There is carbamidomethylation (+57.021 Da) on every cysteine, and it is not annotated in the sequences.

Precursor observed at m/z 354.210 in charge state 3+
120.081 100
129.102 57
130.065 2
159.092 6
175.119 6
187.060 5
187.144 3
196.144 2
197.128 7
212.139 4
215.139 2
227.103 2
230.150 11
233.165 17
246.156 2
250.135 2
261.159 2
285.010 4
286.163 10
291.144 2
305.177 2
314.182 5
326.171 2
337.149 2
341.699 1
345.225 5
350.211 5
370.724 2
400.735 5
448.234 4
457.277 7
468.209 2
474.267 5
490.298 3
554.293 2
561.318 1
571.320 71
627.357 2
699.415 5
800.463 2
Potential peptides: {"FLTKPEVAR": "99%"}
Formula: C49H81N13O13
Monoisotopic mass: 1059.6077 Da
Intensity explained: 74%
Cleavages seen: 8 of 8
Protein: Serine-protein kinase ATM (ATM, Q13315)
Location: 2571-2579
Measured neutral mass: 1059.608 Da
Specificity: one end was not made by the enzyme
Residues whose order the peaks leave open: none
Fragment ions: imm F at 120.08 | y1 at 175.12 | internal LT-28 at 187.14 | internal LT-18 at 197.13 | internal TK-18 at 212.14 | internal LT at 215.14 | internal PE at 227.10 | internal TK at 230.15 | a2 at 233.17 | y2 at 246.16 | b2 at 261.16 | y5^2+ at 286.16 | internal PEV at 326.17 | y6-17^2+ at 341.70 | y3 at 345.23 | y6^2+ at 350.21 | y7^2+ at 400.74 | y8^2+ at 457.28 | y4 at 474.27 | b4 at 490.30 | y5-17 at 554.29 | y5 at 571.32 | y6 at 699.42 | y7 at 800.46

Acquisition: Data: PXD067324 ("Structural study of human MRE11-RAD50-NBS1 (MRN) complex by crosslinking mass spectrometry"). The sample was sourced from Homo sapiens. Experimental condition: material: purified recombinant MRN complex with ATM and DNA; strain: Expi293F (expression host); treatment: BS3 crosslinking with 80 bp dsDNA, ATP and ATM; extract: in-gel trypsin digest. Cleavage enzyme: trypsin. The peptides were measured on Orbitrap Exploris 480. Fragment m/z values are singly charged equivalents where a charge could be assigned, and as recorded otherwise.